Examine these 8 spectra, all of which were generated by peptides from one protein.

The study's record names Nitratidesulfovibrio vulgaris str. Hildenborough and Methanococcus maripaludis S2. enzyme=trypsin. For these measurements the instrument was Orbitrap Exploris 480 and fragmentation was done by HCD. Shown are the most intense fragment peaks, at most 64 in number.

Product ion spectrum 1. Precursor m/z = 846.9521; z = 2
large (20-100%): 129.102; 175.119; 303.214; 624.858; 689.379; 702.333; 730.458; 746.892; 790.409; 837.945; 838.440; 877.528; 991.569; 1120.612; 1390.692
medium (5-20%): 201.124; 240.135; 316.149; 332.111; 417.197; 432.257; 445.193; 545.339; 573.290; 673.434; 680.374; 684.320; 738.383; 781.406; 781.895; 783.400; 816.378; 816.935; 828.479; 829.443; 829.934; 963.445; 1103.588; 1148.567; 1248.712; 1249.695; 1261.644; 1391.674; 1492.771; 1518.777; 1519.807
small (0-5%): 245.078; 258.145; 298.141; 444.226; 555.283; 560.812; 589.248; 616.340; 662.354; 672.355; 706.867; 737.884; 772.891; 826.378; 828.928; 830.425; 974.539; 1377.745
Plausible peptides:
* ISDEKENFGKLEKR, 99%
Peaks accounted for:
| m/z | ion |
|---|---|
| 838.440 | precursor-NH3²⁺ |
| 790.409 | y13²⁺ |
| 1120.612 | y9 |
| 837.945 | precursor-H2O²⁺ |
| 689.379 | y11²⁺ |
| 991.569 | y8 |
| 303.214 | y2 |
| 624.858 | y10²⁺ |
| 746.892 | y12²⁺ |
| 730.458 | y6 |
| 175.119 | y1 |
| 877.528 | y7 |
| 702.333 | b6 |
| 1390.692 | b12 |
| 1248.712 | y10 |
| 680.374 | y11-H2O²⁺ |
| 545.339 | y4 |
| 445.193 | b4 |
| 1518.777 | b13 |
| 816.378 | b7 |
| 432.257 | y3 |
| 684.320 | b6-H2O |
| 573.290 | b5 |
| 963.445 | b8 |
| 781.895 | y13-NH3²⁺ |
| 673.434 | y5 |
| 738.383 | y12-NH3²⁺ |
| 316.149 | b3 |
| 417.197 | a4 |
| 1103.588 | y9-NH3 |
| 1148.567 | b10 |
| 332.111 | int. SDE |
| 240.135 | int. EK-H2O |
| 201.124 | b2 |
| 781.406 | y13-H2O²⁺ |
| 1261.644 | b11 |
| 1492.771 | y12 |
| 1377.745 | y11 |
| 245.078 | int. DE |
| 616.340 | y10-NH3²⁺ |
| 298.141 | b3-H2O |
| 560.812 | y9²⁺ |
| 258.145 | int. EK |
| 737.884 | y12-H2O²⁺ |
| 974.539 | y8-NH3 |
| 555.283 | b5-H2O |

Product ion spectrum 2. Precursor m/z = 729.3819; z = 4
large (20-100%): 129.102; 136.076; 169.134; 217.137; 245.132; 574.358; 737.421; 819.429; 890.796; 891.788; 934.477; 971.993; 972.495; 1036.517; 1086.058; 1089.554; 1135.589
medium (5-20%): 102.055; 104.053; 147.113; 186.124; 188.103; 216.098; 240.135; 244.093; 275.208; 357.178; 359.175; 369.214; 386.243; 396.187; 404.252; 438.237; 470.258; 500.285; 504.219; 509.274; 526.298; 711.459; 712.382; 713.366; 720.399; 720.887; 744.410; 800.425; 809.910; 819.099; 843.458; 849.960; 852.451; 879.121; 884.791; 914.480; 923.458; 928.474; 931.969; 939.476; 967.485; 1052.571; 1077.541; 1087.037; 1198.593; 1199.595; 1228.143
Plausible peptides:
* LMNTGKVVEDEVYRLDLSDYGIEKK, 99%
Peaks accounted for:
| m/z | ion |
|---|---|
| 890.796 | y23³⁺ |
| 217.137 | a2 |
| 129.102 | y1-H2O |
| 934.477 | y24³⁺ |
| 1086.058 | y18²⁺ |
| 1036.517 | y17²⁺ |
| 972.495 | y16²⁺ M+1 |
| 136.076 | Y immonium |
| 1135.589 | y19²⁺ |
| 737.421 | y6 |
| 574.358 | y5 |
| 245.132 | b2 |
| 819.429 | y21³⁺ M+1 |
| 1089.554 | b19²⁺ |
| 971.993 | y16²⁺ |
| 275.208 | y2 |
| 800.425 | y13²⁺ |
| 914.480 | y15²⁺ |
| 369.214 | y6²⁺ |
| 849.960 | y14²⁺ |
| 147.113 | y1 |
| 819.099 | y21³⁺ |
| 931.969 | b16²⁺ |
| 744.410 | b7 |
| 186.124 | int. GK |
| 720.399 | y6-NH3 |
| 1199.595 | b21²⁺ |
| 852.451 | y7 |
| 104.053 | M immonium |
| 939.476 | y8 |
| 404.252 | y3 |
| 386.243 | y3-H2O |
| 1228.143 | y21²⁺ |
| 216.098 | int. NT |
| 1198.593 | b11-H2O |
| 1052.571 | y9 |
| 1077.541 | y18-NH3²⁺ |
| 359.175 | b3 |
| 188.103 | int. NT-CO |
| 102.055 | E immonium |

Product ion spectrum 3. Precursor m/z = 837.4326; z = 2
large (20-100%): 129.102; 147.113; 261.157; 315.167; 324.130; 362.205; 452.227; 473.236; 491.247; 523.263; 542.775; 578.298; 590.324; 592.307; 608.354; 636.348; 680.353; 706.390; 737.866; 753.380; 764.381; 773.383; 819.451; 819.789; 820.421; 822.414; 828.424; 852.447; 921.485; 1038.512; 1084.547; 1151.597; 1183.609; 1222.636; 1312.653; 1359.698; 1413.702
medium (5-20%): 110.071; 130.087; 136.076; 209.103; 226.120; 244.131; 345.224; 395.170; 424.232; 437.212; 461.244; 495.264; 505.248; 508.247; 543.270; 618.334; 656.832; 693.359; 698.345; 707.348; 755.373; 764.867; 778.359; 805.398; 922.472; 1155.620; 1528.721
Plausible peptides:
* KADHAIGEVYVETNK, 99%
Peaks accounted for:
| m/z | ion |
|---|---|
| 1038.512 | y9 |
| 828.424 | precursor-H2O²⁺ |
| 636.348 | b6 |
| 129.102 | y1-H2O |
| 1151.597 | y10 |
| 1183.609 | b11 |
| 362.205 | y3 |
| 523.263 | b5 |
| 1312.653 | b12 |
| 491.247 | y4 |
| 452.227 | b4 |
| 1084.547 | b10 |
| 921.485 | b9 |
| 1222.636 | y11 |
| 261.157 | y2 |
| 315.167 | b3 |
| 680.353 | y12²⁺ |
| 753.380 | y6 |
| 1359.698 | y12 |
| 773.383 | y14²⁺ |
| 822.414 | b8 |
| 147.113 | y1 |
| 764.381 | b14²⁺ |
| 542.775 | b10²⁺ |
| 592.307 | b11²⁺ |
| 852.447 | y7 |
| 737.866 | y13²⁺ |
| 1413.702 | b13 |
| 473.236 | y4-H2O |
| 324.130 | int. ADH |
| 608.354 | a6 |
| 764.867 | y14-NH3²⁺ |
| 656.832 | b12²⁺ |
| 244.131 | y2-NH3 |
| 395.170 | int. ADHA |
| 136.076 | Y immonium |
| 424.232 | a4 |
| 461.244 | b9²⁺ |
| 130.087 | y1-NH3 |
| 505.248 | b5-H2O |
| 1528.721 | y14-NH3 |
| 698.345 | b13-H2O²⁺ |
| 1155.620 | a11 |
| 755.373 | b14-H2O²⁺ |
| 437.212 | int. DHAI |
| 209.103 | int. HA |
| 618.334 | b6-H2O |
| 110.071 | H immonium |

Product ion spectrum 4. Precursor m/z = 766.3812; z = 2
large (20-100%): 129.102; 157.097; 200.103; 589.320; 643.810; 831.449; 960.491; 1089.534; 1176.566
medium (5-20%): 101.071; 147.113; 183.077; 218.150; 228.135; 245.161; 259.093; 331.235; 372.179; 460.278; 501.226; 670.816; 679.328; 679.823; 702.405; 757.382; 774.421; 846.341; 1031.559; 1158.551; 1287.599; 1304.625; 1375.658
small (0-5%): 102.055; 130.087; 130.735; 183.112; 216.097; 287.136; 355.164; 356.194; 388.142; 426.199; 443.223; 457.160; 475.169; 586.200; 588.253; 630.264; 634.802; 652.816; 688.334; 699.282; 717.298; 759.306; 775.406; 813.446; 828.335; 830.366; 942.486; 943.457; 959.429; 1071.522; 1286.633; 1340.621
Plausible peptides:
* GVAQSEEEIEEIAK, 99%
Peaks accounted for:
| m/z | ion |
|---|---|
| 1176.566 | y10 |
| 129.102 | a2 |
| 960.491 | y8 |
| 1089.534 | y9 |
| 157.097 | b2 |
| 200.103 | int. AQ |
| 643.810 | y11-H2O²⁺ |
| 589.320 | y5 |
| 831.449 | y7 |
| 702.405 | y6 |
| 228.135 | b3 |
| 218.150 | y2 |
| 1287.599 | y11-NH3 |
| 1375.658 | y12 |
| 1304.625 | y11 |
| 460.278 | y4 |
| 1158.551 | y10-H2O |
| 331.235 | y3 |
| 147.113 | y1 |
| 101.071 | Q immonium |
| 679.823 | y12-NH3²⁺ |
| 679.328 | y12-H2O²⁺ |
| 372.179 | int. EEI |
| 259.093 | int. EE |
| 287.136 | int. AQS |
| 356.194 | b4 |
| 1071.522 | y9-H2O |
| 652.816 | y11²⁺ |
| 942.486 | y8-H2O |
| 443.223 | b5 |
| 216.097 | int. QS |
| 475.169 | int. SEEE |
| 688.334 | y12²⁺ |
| 426.199 | b5-NH3 |
| 943.457 | y8-NH3 |
| 130.087 | y1-NH3 |
| 102.055 | E immonium |

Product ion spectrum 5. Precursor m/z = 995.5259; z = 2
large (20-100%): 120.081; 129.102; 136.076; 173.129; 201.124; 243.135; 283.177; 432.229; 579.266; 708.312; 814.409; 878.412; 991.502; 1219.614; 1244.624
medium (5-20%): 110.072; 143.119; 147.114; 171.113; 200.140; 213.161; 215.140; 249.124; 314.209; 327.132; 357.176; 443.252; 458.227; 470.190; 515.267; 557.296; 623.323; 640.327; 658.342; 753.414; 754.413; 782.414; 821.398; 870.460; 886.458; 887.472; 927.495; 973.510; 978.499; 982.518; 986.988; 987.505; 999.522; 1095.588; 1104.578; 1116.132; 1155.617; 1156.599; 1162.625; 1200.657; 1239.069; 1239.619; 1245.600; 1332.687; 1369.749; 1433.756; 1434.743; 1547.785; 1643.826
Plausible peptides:
* TVLENTLDLLGIEM(ox)PGKM, 90%
Peaks accounted for:
| m/z | ion |
|---|---|
| 432.229 | y4 |
| 878.412 | y8 |
| 201.124 | b2 |
| 173.129 | a2 |
| 283.177 | int. PGK |
| 1219.614 | y11 |
| 991.502 | y9 |
| 243.135 | int. LE |
| 708.312 | y6 |
| 579.266 | y5 |
| 1332.687 | y12 |
| 215.140 | int. TL |
| 1104.578 | y10 |
| 314.209 | b3 |
| 143.119 | int. LG-CO |
| 1155.617 | y11-CH4SO |
| 821.398 | y7 |
| 443.252 | b4 |
| 640.327 | b6-H2O |
| 927.495 | y9-CH4SO |
| 1547.785 | y14 |
| 886.458 | b8 |
| 982.518 | b9-NH3 |
| 1433.756 | y13 |
| 557.296 | b5 |
| 1369.749 | y13-CH4SO |
| 658.342 | b6 |
| 515.267 | y5-CH4SO |
| 357.176 | int. LEN |
| 458.227 | int. LENT |
| 753.414 | b7-H2O |
| 1095.588 | b10-NH3 |
| 171.113 | int. LG |
| 213.161 | int. VL |

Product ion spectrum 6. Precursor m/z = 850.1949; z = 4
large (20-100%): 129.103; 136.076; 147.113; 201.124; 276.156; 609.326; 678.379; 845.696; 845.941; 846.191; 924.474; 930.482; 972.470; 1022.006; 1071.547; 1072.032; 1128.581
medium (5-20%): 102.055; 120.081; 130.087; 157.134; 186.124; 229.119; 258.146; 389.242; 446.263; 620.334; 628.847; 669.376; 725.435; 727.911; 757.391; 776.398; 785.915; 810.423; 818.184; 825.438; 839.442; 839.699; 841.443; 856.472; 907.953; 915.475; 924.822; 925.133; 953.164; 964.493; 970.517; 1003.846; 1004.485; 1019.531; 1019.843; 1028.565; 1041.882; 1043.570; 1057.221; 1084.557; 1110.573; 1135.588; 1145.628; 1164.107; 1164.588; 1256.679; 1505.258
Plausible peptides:
* EVINRLMNTGKVVEDEVYRLDLSDYGIEK, 99%
Peaks accounted for:
| m/z | ion |
|---|---|
| 845.941 | precursor-NH3⁴⁺ |
| 846.191 | precursor-NH3⁴⁺ M+1 |
| 1022.006 | y17²⁺ |
| 129.103 | y1-H2O |
| 678.379 | b12²⁺ |
| 972.470 | y16²⁺ |
| 609.326 | y5 |
| 845.696 | precursor-H2O⁴⁺ |
| 930.482 | b24³⁺ |
| 201.124 | a2 |
| 147.113 | y1 |
| 1128.581 | b10 |
| 136.076 | Y immonium |
| 276.156 | y2 |
| 924.474 | y8 |
| 1057.221 | y27³⁺ |
| 907.953 | y15²⁺ |
| 970.517 | b8 |
| 1003.846 | b26³⁺ |
| 669.376 | b12-H2O²⁺ |
| 258.146 | y2-H2O |
| 856.472 | b7 |
| 186.124 | int. GK |
| 229.119 | b2 |
| 841.443 | b15-NH3²⁺ |
| 130.087 | y1-NH3 |
| 785.915 | y13²⁺ |
| 727.911 | b13²⁺ |
| 1164.107 | y20²⁺ |
| 825.438 | b21³⁺ |
| 1505.258 | b26²⁺ |
| 102.055 | a1 |
| 1019.531 | y26³⁺ |
| 757.391 | y19³⁺ |
| 839.442 | b7-NH3 |
| 628.847 | b11²⁺ |
| 1084.557 | b28³⁺ |
| 1256.679 | b11 |
| 446.263 | y4 |
| 776.398 | y20³⁺ |
| 1135.588 | y19²⁺ |
| 725.435 | b6 |
| 620.334 | b11-NH3²⁺ |
| 389.242 | y3 |
| 1110.573 | b10-H2O |

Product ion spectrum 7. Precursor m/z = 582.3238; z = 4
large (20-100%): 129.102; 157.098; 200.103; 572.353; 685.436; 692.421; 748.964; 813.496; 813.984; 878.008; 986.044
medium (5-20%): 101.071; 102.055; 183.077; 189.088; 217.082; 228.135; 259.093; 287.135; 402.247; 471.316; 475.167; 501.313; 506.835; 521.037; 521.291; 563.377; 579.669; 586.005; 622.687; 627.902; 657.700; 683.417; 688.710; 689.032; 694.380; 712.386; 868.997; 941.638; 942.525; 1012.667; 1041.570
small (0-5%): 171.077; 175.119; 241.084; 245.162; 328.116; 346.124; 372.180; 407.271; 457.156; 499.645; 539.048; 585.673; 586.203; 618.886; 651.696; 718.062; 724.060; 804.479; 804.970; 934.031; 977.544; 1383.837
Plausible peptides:
* GVAQSEEEIEEIAKKIAVGAVR, 99%
Peaks accounted for:
| m/z | ion |
|---|---|
| 129.102 | a2 |
| 986.044 | y18²⁺ |
| 157.098 | b2 |
| 878.008 | y16²⁺ |
| 692.421 | y13²⁺ |
| 200.103 | int. AQ |
| 572.353 | y6 |
| 748.964 | y14²⁺ |
| 685.436 | y7 |
| 657.700 | y18³⁺ |
| 402.247 | y4 |
| 627.902 | y12²⁺ |
| 217.082 | int. SE |
| 501.313 | y5 |
| 942.525 | y17²⁺ |
| 228.135 | b3 |
| 189.088 | int. SE-CO |
| 102.055 | E immonium |
| 1012.667 | y10 |
| 259.093 | int. EE |
| 506.835 | y10²⁺ |
| 563.377 | y11²⁺ |
| 868.997 | y16-H2O²⁺ |
| 941.638 | y9 |
| 1041.570 | y19-NH3²⁺ |
| 683.417 | y13-H2O²⁺ |
| 475.167 | int. SEEE |
| 471.316 | y9²⁺ |
| 586.005 | y16³⁺ M+1 |
| 101.071 | Q immonium |
| 287.135 | int. AQS |
| 346.124 | int. SEE |
| 175.119 | y1 |
| 804.970 | y15-NH3²⁺ |
| 804.479 | y15-H2O²⁺ |
| 499.645 | y14³⁺ |
| 372.180 | int. EEI |
| 328.116 | int. SEE-H2O |
| 585.673 | y16³⁺ |
| 718.062 | b21³⁺ |
| 241.084 | int. EE-H2O |
| 407.271 | y8²⁺ |
| 1383.837 | y13 |
| 724.060 | y20³⁺ |
| 618.886 | y12-H2O²⁺ |

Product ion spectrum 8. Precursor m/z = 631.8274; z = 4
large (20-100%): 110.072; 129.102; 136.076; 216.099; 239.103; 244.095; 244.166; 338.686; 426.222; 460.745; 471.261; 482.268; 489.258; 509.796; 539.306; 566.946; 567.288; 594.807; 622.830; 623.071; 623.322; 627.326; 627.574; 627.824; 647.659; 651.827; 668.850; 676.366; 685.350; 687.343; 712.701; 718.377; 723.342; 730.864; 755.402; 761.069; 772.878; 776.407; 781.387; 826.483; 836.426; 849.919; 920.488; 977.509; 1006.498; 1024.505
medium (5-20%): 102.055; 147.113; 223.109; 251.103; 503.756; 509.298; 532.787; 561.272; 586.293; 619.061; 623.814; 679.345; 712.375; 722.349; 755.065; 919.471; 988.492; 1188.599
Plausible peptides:
* NEKVILEHTSANPNGPFHIGHGR, 99%
Peaks accounted for:
| m/z | ion |
|---|---|
| 627.574 | precursor-NH3⁴⁺ |
| 110.072 | H immonium |
| 594.807 | y11²⁺ |
| 426.222 | y4 |
| 627.824 | precursor-NH3⁴⁺ M+1 |
| 539.306 | y5 |
| 781.387 | y15²⁺ |
| 730.864 | y14²⁺ |
| 685.350 | y19³⁺ |
| 627.326 | precursor-H2O⁴⁺ |
| 676.366 | y6 |
| 718.377 | y20³⁺ |
| 761.069 | y21³⁺ |
| 482.268 | b8²⁺ |
| 489.258 | y9²⁺ |
| 216.099 | a2 |
| 920.488 | y8 |
| 244.095 | b2 |
| 566.946 | y16³⁺ |
| 338.686 | y6²⁺ |
| 460.745 | y8²⁺ |
| 471.261 | b4 |
| 651.827 | y12²⁺ |
| 977.509 | y9 |
| 668.850 | b12²⁺ |
| 772.878 | y15-NH3²⁺ |
| 647.659 | y18³⁺ |
| 687.343 | y13²⁺ |
| 849.919 | y16²⁺ |
| 532.787 | b9²⁺ |
| 1188.599 | y11 |
| 102.055 | E immonium |
| 722.349 | y14-NH3²⁺ |
| 586.293 | y11-NH3²⁺ |

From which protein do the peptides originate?
Arginine--tRNA ligase (argS, Q6LYG5, Methanococcus maripaludis).

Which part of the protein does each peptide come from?
ISDEKENFGKLEKR (97-110), NEKVILEHTSANPNGPFHIGHGR (111-133), KADHAIGEVYVETNK (182-196), EVINRLMNTGKVVEDEVYRLDLSDYGIEK (270-298), LMNTGKVVEDEVYRLDLSDYGIEKK (275-299), GVAQSEEEIEEIAK (400-413), GVAQSEEEIEEIAKKIAVGAVR (400-421), TVLENTLDLLGIEMPGKM (549-566).

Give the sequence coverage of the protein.
covered=122; length=566 residues; coverage=22%